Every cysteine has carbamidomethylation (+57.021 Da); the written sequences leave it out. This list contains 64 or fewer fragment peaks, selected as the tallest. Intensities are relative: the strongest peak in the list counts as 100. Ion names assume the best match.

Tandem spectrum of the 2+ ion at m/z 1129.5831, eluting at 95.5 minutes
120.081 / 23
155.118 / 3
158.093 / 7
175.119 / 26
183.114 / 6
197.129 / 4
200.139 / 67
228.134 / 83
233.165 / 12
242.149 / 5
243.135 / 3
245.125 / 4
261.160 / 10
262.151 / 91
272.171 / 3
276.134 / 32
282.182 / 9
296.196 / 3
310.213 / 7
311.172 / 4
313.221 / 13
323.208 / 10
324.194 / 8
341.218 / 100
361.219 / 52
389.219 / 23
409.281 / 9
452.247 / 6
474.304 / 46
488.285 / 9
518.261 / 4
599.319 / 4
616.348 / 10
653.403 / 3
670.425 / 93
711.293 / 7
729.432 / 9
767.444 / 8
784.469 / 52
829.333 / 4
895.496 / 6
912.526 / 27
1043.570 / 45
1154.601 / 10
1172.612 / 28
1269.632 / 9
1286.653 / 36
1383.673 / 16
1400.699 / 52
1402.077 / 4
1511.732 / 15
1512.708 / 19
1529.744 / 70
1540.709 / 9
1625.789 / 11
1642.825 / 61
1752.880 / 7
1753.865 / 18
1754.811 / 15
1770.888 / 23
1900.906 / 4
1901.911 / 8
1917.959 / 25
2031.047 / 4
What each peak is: 175.119: y1, 262.151: y2, 361.219: y3, 474.304: y4, 670.425: y6, 784.469: y7, 912.526: y8, 1043.570: y9, 1172.612: y10, 1286.653: y11, 1400.699: y12, 1529.744: y13, 1642.825: y14, 1770.888: y15, 1917.959: y16, 2031.047: y17, 228.134: b2, 341.218: b3, 488.285: b4, 616.348: b5, 729.432: b6, 158.093: y1-NH3, 245.125: y2-NH3, 653.403: y6-NH3, 767.444: y7-NH3, 895.496: y8-NH3, 1154.601: y10-H2O, 1269.632: y11-NH3, 1383.673: y12-NH3, 1511.732: y13-H2O, 1512.708: y13-NH3, 1625.789: y14-NH3, 1752.880: y15-H2O, 1753.865: y15-NH3, 1900.906: y16-NH3, 323.208: b3-H2O, 324.194: b3-NH3, 599.319: b5-NH3, 200.139: a2, 313.221: a3, 197.129: int PV, 233.165: int LF-CO, 242.149: int QL, 243.135: int LE, 261.160: int LF, 276.134: int FQ, 310.213: int PVL, 311.172: int NPV, 389.219: int LFQ, 409.281: int PVLV, 518.261: int FQLE, 120.081: imm. F, 1901.911: y16-NH3 M+1
Call: NLLFQLENNEMQNPVLVSR, 0.99
Modifications: none; Intensity explained: 95%; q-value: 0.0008; Species: Mus musculus; Observed mass: 2257.152 Da; Order not shown by the fragments: N1-L2, P14-V15

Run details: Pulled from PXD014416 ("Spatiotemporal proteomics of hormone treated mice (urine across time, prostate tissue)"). Derived from Mus musculus. Sample conditions: material: prostate; treatment: untreated; time: 8 weeks. Protein digestion was performed with trypsin. For these measurements the instrument was Q Exactive and fragmentation was done by HCD.